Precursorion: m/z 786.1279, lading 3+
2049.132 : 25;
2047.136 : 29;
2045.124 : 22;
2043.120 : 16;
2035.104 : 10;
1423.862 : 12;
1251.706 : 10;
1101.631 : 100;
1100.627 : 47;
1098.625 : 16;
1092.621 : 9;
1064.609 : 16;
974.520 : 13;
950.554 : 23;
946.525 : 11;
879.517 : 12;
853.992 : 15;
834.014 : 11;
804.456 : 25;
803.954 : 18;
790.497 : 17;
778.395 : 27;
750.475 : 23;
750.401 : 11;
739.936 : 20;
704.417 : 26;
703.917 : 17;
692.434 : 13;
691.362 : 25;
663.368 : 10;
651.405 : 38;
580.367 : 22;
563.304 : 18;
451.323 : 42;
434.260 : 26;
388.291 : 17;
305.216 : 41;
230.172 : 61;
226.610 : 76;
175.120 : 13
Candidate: [+304.2071]-EEQSPVK[+304.2071]AEVAEK[+304.2071]
Assignment confidence: 99%
Modified residues: a TMTpro tag on the N-terminus, a TMTpro tag on K7 and a TMTpro tag on K13
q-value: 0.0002
Protein's organism: Mus musculus
Measured neutral mass: 2355.362 Da
Fragment ions: 305.216: intact tag, 434.260: b1, 451.323: y1, 563.304: b2, 580.367: y2, 651.405: y3, 663.368: a3, 691.362: b3, 703.917: b7(2+), 704.417: b7(2+) iso1, 750.401: a4, 750.475: y4, 778.395: b4, 803.954: b9(2+), 804.456: b9(2+) iso1, 879.517: y5, 946.525: a6, 950.554: y6, 974.520: b6

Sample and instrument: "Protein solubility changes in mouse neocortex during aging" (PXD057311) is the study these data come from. The sample comes from Mus musculus. Conditions of this sample: run type: fraction series; material: neocortex; fraction: basic pH fraction 54. Proteins were subjected to digestion with trypsin. MS instrument: Orbitrap Exploris 480 | fragmentation: HCD.